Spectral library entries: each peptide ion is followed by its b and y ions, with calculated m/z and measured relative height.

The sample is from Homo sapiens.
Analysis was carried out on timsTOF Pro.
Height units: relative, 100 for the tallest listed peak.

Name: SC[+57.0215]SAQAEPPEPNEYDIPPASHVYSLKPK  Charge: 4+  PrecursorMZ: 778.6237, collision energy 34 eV
244.166 79 y(2)+
248.070 14 b(2)+
372.261 27 y(3)+
406.139 16 b(4)+
486.287 52 y(8)++
534.198 25 b(5)+
572.377 40 y(5)+
605.235 49 b(6)+
613.848 57 y(11)++
662.375 100 y(12)++
718.917 41 y(13)++
734.277 63 b(7)+
735.440 49 y(6)+
776.430 51 y(14)++
831.330 37 b(8)+
834.508 27 y(7)+
857.962 57 y(15)++
922.483 46 y(16)++
1028.031 52 y(18)++
1057.426 38 b(10)+
1189.605 27 y(21)++

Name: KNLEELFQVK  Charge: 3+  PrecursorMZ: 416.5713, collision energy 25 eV
356.229 44 b(3)+
374.240 80 y(3)+
485.272 39 b(4)+
503.284 33 y(8)++
521.308 100 y(4)+
614.314 38 b(5)+
634.392 23 y(5)+
727.398 26 b(6)+
763.435 31 y(6)+

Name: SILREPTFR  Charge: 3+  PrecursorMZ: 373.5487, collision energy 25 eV
399.229 42 b(7)++
403.219 34 y(6)++
423.235 100 y(3)+
459.761 47 y(7)++
470.309 42 b(4)+
516.303 93 y(8)++
520.288 27 y(4)+
599.351 26 b(5)+
649.330 82 y(5)+

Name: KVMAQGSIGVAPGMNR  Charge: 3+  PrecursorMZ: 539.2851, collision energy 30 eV
477.224 11 y(4)+
574.277 95 y(5)+
615.328 67 b(6)+
629.322 100 y(13)++
645.314 73 y(6)+
702.360 84 b(7)+
744.382 34 y(7)+
801.404 77 y(8)+
872.466 84 b(9)+
914.488 89 y(9)+
971.534 84 b(10)+
1042.571 51 b(11)+

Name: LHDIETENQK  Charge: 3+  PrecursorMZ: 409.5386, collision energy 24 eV
240.134 36 b(4)++
366.177 86 b(3)+
389.214 100 y(3)+
479.261 45 b(4)+
518.257 63 y(4)+
608.304 69 b(5)+
619.305 96 y(5)+
709.352 68 b(6)+